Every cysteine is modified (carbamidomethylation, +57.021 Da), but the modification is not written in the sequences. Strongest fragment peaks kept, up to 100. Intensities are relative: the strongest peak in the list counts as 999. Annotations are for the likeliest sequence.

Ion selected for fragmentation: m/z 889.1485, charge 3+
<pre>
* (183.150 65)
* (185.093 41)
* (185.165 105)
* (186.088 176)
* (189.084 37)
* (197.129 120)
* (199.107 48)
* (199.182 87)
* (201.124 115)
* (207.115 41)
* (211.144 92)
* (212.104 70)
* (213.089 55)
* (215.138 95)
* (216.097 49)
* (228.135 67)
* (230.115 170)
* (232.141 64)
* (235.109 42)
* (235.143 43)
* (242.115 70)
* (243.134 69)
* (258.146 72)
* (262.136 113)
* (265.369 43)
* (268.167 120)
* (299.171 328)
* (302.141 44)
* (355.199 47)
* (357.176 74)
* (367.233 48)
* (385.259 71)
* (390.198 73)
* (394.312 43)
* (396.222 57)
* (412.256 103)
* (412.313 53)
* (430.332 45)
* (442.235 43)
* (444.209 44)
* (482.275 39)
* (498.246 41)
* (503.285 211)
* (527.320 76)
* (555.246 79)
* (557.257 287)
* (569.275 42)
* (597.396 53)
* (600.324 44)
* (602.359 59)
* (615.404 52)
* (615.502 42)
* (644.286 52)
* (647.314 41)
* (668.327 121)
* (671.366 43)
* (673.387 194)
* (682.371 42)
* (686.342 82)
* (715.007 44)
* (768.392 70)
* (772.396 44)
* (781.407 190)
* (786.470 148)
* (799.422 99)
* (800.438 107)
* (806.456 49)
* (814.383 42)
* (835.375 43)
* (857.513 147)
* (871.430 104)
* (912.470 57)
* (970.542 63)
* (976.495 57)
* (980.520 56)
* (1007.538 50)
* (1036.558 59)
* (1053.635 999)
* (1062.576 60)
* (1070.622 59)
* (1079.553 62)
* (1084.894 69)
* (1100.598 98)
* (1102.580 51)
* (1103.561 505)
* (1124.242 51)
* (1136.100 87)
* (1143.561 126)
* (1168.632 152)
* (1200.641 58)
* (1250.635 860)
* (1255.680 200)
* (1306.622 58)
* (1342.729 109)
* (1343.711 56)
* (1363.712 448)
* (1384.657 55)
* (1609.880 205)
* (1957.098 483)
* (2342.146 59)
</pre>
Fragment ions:
ion	m/z
y10+	1053.635
internal-PGLSSD	557.257
y4+	503.285
y16+	1609.880
y12+	1255.680
y6+	673.387
b7-H2O+	781.407
y23++	1168.632
y7+	786.470
y8+	857.513
b6-H2O+	668.327
internal-PGL	268.167
y2+	262.136
y13+	1342.729
internal-AVLQ	412.256
b7+	799.422
b6+	686.342
b5-H2O+	555.246
y10++	527.320
internal-LDQ	357.176
y3+	390.198
internal-VAS	258.146
internal-SPG	242.115
y5+	602.359
internal-VASP	355.199
internal-SLDQ	444.209
a2+	189.084
Putative IDs:
* ESLDQIIVASPGLSSDPVALAVLQDK | 0.99
Modified residues: none
Calculated monoisotopic mass: 2664.4222 Da
Backbone bonds with an ion: 14 of 25
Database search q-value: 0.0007
Source protein: Ubiquitin-like protein 7b isoform X1 (ubl7b, A0AC58HSZ0)
Residues: 135-160
Observed mass: 2664.424 Da
Order taken from the database: E1-L3, D4-I6, V8-S10, P11-L13, S15-D16, P17-V18, D25-K26

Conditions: The sample originates from Danio rerio. Sample details: material: regenerating mandible tissue. The protease used was trypsin. Note that the instrument was Q Exactive HF. These are deconvoluted peaks, so an ion of higher charge, the precursor included, can appear at its 1+ m/z.